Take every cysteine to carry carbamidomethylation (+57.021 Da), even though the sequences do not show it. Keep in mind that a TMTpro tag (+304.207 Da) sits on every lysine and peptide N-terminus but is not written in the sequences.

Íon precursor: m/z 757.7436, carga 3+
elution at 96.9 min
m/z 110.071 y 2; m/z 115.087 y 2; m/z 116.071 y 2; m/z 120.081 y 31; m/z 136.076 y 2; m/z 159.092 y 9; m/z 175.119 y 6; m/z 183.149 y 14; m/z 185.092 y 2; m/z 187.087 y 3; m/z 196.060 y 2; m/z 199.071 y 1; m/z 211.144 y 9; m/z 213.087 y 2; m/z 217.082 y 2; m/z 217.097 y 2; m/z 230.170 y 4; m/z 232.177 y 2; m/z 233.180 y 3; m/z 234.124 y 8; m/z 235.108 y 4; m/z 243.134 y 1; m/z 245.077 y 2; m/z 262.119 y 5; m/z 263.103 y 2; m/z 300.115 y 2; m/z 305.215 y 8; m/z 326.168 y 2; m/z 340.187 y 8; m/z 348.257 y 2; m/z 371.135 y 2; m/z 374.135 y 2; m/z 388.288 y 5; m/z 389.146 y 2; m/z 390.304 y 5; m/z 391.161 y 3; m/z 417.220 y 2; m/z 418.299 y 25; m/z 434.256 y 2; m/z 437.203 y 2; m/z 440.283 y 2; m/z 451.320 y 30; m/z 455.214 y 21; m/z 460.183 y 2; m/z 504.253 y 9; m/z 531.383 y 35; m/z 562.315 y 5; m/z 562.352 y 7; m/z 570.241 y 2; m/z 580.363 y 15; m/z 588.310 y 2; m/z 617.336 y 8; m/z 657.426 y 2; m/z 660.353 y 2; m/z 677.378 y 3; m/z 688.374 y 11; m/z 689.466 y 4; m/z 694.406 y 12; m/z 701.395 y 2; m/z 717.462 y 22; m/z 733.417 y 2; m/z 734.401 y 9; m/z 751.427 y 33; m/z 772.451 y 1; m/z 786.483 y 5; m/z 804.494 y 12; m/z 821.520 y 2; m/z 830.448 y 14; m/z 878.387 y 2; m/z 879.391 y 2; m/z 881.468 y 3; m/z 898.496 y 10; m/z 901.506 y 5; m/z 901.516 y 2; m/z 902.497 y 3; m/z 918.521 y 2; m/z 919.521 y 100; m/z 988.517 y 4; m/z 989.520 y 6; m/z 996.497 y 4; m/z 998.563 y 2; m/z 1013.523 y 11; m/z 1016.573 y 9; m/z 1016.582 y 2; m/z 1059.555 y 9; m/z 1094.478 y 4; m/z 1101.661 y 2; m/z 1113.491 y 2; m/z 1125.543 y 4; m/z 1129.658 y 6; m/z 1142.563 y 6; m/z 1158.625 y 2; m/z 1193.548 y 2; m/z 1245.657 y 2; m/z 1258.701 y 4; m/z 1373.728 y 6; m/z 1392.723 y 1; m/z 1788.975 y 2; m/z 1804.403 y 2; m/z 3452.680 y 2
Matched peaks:
ion	m/z
y1	451.320
y2	580.363
y3	694.406
y4	751.427
y5	898.496
y6	1013.523
y7	1142.563
b1	418.299
b2	531.383
b3	717.462
b4	804.494
b5	919.521
b6	1016.573
b7	1129.658
b8	1258.701
b9	1373.728
y2-H2O	562.352
y3-NH3	677.378
y4-H2O	733.417
y4-NH3	734.401
y5-NH3	881.468
y6-NH3	996.497
y7-NH3	1125.543
b4-H2O	786.483
b5-H2O	901.506
b6-H2O	998.563
a1	390.304
a3	689.466
a7	1101.661
PL-CO internal	183.149
DP-CO internal	185.092
PL internal	211.144
DP internal	213.087
ED-CO internal	217.082
DF-CO internal	235.108
LE internal	243.134
ED internal	245.077
DF internal	263.103
DPL internal	326.168
PLE internal	340.187
WSD-H2O internal	371.135
WSD internal	389.146
DPLE internal	455.214
immonium F	120.081
immonium W	159.092
cleaved tag	305.215
What it could be: {"ILWSDPLEDFGNEK": "99%"}
PTMs: only the fixed ones; Formula: C92[13C]14H161N19[15N]4O31; Calculated mass: 2270.2080 Da; Error: +0.4 ppm; Intensity explained: 74%; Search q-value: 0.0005; Measured neutral mass: 2270.209 Da; Cleavage: one end was not made by the enzyme; Order not shown by the fragments: none

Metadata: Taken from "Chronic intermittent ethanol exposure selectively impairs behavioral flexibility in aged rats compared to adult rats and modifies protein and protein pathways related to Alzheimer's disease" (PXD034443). The biological material was derived from Rattus norvegicus. Conditions of this sample: material: hippocampus; time: aged (70 weeks old at start); tmt mix: ethanol gavage and water gavage rats; fraction: 4. The sample was digested using trypsin. Run on Q Exactive HF.